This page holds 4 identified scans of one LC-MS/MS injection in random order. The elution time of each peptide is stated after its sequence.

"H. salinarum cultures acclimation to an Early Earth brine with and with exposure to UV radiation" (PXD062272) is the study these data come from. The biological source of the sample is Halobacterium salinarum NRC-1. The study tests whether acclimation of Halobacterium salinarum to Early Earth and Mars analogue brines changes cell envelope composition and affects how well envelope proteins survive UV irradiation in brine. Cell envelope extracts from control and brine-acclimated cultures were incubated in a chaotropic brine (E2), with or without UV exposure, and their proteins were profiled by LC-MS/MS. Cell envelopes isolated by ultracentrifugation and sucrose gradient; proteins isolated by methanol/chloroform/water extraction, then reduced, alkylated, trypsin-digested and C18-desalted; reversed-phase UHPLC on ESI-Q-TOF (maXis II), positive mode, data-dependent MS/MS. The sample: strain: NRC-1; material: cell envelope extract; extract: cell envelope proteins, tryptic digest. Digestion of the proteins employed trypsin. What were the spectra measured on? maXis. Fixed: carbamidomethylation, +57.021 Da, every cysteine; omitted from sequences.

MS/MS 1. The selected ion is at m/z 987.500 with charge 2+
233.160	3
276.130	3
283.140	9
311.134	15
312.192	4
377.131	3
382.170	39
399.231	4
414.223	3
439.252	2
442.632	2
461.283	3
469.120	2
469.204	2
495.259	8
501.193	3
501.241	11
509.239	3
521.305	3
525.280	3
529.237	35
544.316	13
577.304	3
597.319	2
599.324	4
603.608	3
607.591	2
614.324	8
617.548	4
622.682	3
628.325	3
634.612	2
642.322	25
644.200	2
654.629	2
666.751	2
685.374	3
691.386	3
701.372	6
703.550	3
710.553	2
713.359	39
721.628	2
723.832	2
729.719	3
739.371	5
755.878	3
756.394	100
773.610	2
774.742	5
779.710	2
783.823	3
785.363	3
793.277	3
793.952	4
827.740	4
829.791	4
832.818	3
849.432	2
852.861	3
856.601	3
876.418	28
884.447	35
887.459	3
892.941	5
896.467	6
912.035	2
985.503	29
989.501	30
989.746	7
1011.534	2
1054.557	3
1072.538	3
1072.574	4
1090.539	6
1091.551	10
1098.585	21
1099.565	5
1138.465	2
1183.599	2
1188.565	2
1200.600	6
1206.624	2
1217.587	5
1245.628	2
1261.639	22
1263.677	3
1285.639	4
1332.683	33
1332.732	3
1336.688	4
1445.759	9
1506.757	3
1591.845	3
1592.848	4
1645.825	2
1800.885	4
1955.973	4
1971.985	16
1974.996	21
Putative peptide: [Gln->pyro-Glu]-QAAGAFIAYLTQPDQQLR
Confidence: 99%
Peak assignments: 276.130 is int. GAF; 283.140 is a4; 311.134 is b4; 382.170 is b5; 399.231 is y3-NH3; 469.204 is int. QPDQ; 495.259 is int. FIAY; 501.241 is a6; 529.237 is b6; 544.316 is y4; 614.324 is a7; 642.322 is b7; 713.359 is b8; 739.371 is y6-NH3; 756.394 is y6; 876.418 is b9; 884.447 is y7; 887.459 is y16-H2O^2; 896.467 is y16^2; 985.503 is y8; 989.501 is b10; 1072.538 is b11-H2O; 1090.539 is b11; 1098.585 is y9; 1200.600 is b12-H2O; 1261.639 is y10; 1332.683 is y11; 1445.759 is y12; 1592.848 is y13
Eluted at 25.3 min

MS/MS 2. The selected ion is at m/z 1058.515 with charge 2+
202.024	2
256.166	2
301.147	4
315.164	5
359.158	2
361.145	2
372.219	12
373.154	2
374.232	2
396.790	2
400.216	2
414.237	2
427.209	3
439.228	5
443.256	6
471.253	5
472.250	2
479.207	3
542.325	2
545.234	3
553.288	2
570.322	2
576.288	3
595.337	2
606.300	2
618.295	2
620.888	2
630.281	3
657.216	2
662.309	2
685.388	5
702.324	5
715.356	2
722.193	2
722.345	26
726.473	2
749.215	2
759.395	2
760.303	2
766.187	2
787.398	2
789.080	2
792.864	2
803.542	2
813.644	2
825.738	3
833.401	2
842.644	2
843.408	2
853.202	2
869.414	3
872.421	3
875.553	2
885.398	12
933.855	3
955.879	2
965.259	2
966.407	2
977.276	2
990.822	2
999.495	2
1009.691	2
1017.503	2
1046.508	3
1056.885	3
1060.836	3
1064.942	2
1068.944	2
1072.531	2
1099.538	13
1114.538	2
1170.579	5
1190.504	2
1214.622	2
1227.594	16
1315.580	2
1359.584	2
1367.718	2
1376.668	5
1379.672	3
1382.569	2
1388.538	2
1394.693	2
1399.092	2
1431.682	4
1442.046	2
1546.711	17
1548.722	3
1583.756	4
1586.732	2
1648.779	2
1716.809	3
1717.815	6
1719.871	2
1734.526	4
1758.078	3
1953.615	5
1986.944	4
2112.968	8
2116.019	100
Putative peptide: GVSGVAVDGFGATLYPADTYR
Confidence: 99%
Peak assignments: 301.147 is b4; 315.164 is int. SGVA; 400.216 is b5; 439.228 is y3; 443.256 is a6; 471.253 is b6; 542.325 is a7; 570.322 is b7; 722.345 is y6; 885.398 is y7; 999.495 is b12-H2O; 1017.503 is b12; 1099.538 is y9; 1170.579 is y10; 1227.594 is y11; 1376.668 is b15-H2O; 1394.693 is b15; 1431.682 is y13; 1546.711 is y14; 1716.809 is y16; 1717.815 is y16 iso1; 2116.019 is precursor
Eluted at 19.5 min

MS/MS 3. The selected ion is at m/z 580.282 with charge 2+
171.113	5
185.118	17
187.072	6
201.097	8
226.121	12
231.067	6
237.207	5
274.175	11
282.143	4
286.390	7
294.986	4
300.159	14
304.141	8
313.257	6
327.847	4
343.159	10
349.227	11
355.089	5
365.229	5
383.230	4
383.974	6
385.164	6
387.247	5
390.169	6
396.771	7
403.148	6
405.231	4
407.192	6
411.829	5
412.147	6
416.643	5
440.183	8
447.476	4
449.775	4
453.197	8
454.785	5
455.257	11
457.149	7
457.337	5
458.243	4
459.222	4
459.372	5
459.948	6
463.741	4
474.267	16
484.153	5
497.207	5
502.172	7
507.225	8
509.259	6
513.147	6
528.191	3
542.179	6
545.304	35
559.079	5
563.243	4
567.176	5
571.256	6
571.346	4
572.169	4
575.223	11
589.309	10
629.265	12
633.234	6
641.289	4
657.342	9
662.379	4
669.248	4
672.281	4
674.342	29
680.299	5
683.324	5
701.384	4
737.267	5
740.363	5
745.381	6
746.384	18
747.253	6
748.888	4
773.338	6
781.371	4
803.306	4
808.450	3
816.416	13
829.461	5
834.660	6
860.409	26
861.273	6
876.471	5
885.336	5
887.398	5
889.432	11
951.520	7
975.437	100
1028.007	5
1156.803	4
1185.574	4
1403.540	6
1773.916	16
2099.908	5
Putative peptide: AIDDAEAAVER
Confidence: 99%
Peak assignments: 282.143 is b3-H2O; 300.159 is b3; 343.159 is int. AEAA; 474.267 is y4; 545.304 is y5; 674.342 is y6; 745.381 is y7; 860.409 is y8; 975.437 is y9
Eluted at 10.2 min

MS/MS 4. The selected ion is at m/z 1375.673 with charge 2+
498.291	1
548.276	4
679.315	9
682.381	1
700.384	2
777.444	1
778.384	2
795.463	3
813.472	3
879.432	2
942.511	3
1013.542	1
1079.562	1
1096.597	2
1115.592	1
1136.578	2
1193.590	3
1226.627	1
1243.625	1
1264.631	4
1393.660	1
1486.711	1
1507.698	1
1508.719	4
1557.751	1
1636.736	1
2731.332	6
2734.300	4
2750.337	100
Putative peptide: LVDGLTTIEATEGGEAGGSLTVMGTTNR
Confidence: 99%
Peak assignments: 498.291 is b5; 548.276 is y5; 679.315 is y6; 682.381 is b7-H2O; 700.384 is b7; 778.384 is y7; 795.463 is b8-H2O; 813.472 is b8; 879.432 is y8; 942.511 is b9; 1013.542 is b10; 1079.562 is y10; 1096.597 is b11-H2O; 1136.578 is y11; 1193.590 is y12; 1243.625 is b12; 1264.631 is y13; 1393.660 is y14; 1486.711 is b15; 1507.698 is y16; 1557.751 is b16; 1636.736 is y17; 2750.337 is precursor
Eluted at 19.6 min